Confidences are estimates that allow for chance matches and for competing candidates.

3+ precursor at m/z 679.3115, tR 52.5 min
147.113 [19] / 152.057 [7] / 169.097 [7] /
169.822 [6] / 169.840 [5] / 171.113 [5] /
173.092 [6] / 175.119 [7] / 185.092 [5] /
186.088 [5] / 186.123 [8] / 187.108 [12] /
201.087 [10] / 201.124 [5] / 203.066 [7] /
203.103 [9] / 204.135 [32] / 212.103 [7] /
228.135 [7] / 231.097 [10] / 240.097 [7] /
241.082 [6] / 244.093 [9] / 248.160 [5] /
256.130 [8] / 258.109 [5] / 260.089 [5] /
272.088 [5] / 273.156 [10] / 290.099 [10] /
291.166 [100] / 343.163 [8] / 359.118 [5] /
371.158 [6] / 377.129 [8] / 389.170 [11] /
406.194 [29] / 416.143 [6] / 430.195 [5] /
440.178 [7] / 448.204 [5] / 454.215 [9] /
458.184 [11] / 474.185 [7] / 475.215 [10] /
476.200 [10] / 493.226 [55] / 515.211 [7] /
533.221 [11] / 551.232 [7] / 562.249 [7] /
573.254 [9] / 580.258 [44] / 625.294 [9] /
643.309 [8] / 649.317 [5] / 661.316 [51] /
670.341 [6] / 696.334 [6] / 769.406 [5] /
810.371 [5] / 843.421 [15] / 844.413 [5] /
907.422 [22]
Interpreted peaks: 147.113 y1 | 203.103 a2 | 231.097 b2 | 248.160 y2 | 454.215 y8++ | 474.185 b4 | 573.254 b5 | 625.294 y5 | 696.334 y6 | 810.371 y7 | 843.421 y8-CH4SO | 907.422 y8
Top hit: TEDQVVAEEQPNATM(+15.99)ETK
How sure: 90%
Modified residues: oxidation on M15; Molecular formula: C82H134N22O36S; Error: +3.7 ppm; Share of listed intensity explained: 17%; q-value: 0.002; Source protein: Isoform b of Protein unc-87 (unc-87, P37806-2); Residues: 4-21; Species: Caenorhabditis elegans; Cleavage: one end was not made by the enzyme; Residues whose order the peaks leave open: T1-E2, D3-Q4, V6-Q10, T14-E16

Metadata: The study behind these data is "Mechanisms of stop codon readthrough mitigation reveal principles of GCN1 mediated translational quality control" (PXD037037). The study covers Caenorhabditis elegans and Homo sapiens. Protein cleavage by trypsin. Instrument and fragmentation method: Q Exactive HF, HCD.